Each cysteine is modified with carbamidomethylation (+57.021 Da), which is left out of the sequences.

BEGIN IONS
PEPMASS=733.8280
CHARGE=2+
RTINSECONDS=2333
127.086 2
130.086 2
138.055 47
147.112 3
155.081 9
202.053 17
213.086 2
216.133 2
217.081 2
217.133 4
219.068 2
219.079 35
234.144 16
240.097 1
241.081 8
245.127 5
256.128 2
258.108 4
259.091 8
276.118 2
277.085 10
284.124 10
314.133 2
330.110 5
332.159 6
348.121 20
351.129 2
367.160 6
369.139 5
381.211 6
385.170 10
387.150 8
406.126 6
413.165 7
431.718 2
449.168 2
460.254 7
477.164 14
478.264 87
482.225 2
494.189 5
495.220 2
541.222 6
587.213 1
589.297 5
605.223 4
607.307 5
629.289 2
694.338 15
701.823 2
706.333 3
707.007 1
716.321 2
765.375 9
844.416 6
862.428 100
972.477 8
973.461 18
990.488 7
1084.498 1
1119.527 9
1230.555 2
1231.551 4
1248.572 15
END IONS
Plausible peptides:
* AM[Oxidation]EEQPASEPFSK 99%
Error: +1.3 ppm
Share of listed intensity explained: 85%
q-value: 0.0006
Order taken from the database: A1-M2
Assigned peaks: 147.112 y_1; 234.144 y_2; 381.211 y_3; 478.264 y_4; 607.307 y_5; 694.338 y_6; 765.375 y_7; 862.428 y_8; 431.718 y_8^2; 990.488 y_9; 1119.527 y_10; 1248.572 y_11; 219.079 b_2; 348.121 b_3; 477.164 b_4; 605.223 b_5; 130.086 y_1-NH3; 216.133 y_2-H2O; 460.254 y_4-H2O; 589.297 y_5-H2O; 844.416 y_8-H2O; 972.477 y_9-H2O; 973.461 y_9-NH3; 1230.555 y_11-H2O; 1231.551 y_11-NH3; 155.081 b_2-CH4SO; 284.124 b_3-CH4SO; 330.110 b_3-H2O; 413.165 b_4-CH4SO; 541.222 b_5-CH4SO; 587.213 b_5-H2O; 449.168 a_4; 701.823 precursor-CH4SO^2; 217.081 int SE; 217.133 int PF-CO; 240.097 int EQ-H2O; 241.081 int EE-H2O; 245.127 int PF; 256.128 int PAS; 258.108 int EQ; 259.091 int EE; 277.085 int M[Oxidation]E; 314.133 int SEP; 332.159 int PFS; 369.139 int EEQ-H2O; 385.170 int PASE; 387.150 int EEQ; 406.126 int M[Oxidation]EE; 482.225 int PASEP; 629.289 int PASEPF

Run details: Protease: trypsin. Source instrument: Orbitrap Fusion Lumos.